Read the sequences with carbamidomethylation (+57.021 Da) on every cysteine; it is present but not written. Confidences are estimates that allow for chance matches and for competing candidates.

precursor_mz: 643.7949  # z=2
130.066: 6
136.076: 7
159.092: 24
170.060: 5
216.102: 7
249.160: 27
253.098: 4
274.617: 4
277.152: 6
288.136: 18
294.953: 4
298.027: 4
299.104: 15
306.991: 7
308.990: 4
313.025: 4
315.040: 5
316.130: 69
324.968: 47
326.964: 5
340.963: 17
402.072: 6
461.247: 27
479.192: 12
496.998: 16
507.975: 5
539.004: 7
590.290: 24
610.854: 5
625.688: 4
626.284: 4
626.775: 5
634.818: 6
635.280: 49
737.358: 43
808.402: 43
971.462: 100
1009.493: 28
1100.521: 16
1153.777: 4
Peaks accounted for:
- 136.076: immonium Y
- 159.092: immonium W
- 288.136: a2
- 316.130: b2
- 461.247: y5
- 479.192: b3
- 590.290: y6
- 635.280: parent-NH3^2+
- 737.358: y7
- 808.402: y8
- 971.462: y9
Assignment: WEYAFEGTAGR
Certainty: secure
Alternative assignments: none in contention
PTMs: none
Elemental formula: C59H79N15O18
Cleavages seen: 5 of 10
Protein: Transmembrane 4 L6 family member 18 (TM4SF18, Q96CE8)
Taxon: Homo sapiens
Observed mass: 1285.575 Da

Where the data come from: Sample: Homo sapiens. Dissociation method: HCD.